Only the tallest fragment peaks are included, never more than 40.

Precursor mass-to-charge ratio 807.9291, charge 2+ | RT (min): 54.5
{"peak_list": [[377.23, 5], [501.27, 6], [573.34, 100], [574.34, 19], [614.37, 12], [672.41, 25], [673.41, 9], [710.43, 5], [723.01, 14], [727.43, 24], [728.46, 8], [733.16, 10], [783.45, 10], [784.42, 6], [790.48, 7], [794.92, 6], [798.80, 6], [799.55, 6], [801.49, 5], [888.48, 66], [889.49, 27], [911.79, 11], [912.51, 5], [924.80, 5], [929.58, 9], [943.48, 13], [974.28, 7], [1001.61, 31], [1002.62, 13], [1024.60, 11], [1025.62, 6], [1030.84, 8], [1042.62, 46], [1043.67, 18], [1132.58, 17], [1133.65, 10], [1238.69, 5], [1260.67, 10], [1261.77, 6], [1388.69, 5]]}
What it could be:
* LLGAQMISEVPVSDR: 0.99
Modified residues: none
Chemical formula: C69H119N19O23S
Calculated monoisotopic mass: 1613.8447 Da
Matched intensity: 83%
Cleavages seen: 9 of 14
Observed mass: 1613.844 Da
Order taken from the database: G3-A4, P11-V12, S13-R15
Fragment annotation:
573.34 → y5
888.48 → y8
1042.62 → b10
1001.61 → y9
889.49 → y8 13C
672.41 → y6
727.43 → b7
574.34 → y5 13C
1043.67 → b10 13C
1132.58 → y10
943.48 → b9
1002.62 → y9 13C
614.37 → b6
1024.60 → b10-H2O
783.45 → y7-H2O
1260.67 → y11
1133.65 → y10 13C
673.41 → y6 13C
728.46 → b7 13C
1261.77 → y11 13C
501.27 → y9²⁺
377.23 → y3
1388.69 → y13
1238.69 → b12
801.49 → y7
710.43 → b7-NH3

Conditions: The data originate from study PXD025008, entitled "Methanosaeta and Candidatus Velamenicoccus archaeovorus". The peptides come from proteins digested with trypsin. Measured on LTQ Orbitrap Velos (CID). Fragment tolerance: 0.5 m/z.